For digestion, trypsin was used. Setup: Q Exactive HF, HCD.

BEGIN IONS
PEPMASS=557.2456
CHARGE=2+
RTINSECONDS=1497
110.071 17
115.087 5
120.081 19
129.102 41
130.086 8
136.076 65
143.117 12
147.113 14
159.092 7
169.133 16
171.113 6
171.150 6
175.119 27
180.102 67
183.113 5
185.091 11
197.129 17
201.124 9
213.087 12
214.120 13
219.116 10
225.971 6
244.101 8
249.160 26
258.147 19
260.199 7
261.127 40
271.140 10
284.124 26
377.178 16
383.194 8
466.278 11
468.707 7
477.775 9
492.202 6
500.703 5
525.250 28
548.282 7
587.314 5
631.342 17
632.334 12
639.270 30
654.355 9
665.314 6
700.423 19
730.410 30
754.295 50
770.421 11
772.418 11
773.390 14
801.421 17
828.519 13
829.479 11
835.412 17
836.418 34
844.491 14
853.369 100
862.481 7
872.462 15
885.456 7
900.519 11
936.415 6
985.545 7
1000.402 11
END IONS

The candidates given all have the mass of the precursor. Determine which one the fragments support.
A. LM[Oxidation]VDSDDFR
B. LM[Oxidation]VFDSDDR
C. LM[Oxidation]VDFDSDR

C, i.e. LM[Oxidation]VDFDSDR. A count of matched b and y ions gives 7 for A, 7 for B and 9 for C.

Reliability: 99%
Ions assigned: {"120.081": "imm(F)", "175.119": "y1+", "197.129": "b2-CH4SO+", "261.127": "b2+", "377.178": "y3+", "468.707": "y8-CH4SO++", "492.202": "y4+", "500.703": "y8++", "525.250": "precursor-CH4SO++", "639.270": "y5+", "754.295": "y6+", "853.369": "y7+", "1000.402": "y8+"}
Further peaks fit a co-eluting peptide: DPAVVGELANK/2 at m/z 556.80, with y1+ 147.113, b2+ 213.087, b3+ 284.124, b4+ 383.194, y6+ 631.342, y7+ 730.410, y8+ 829.479, y9+ 900.519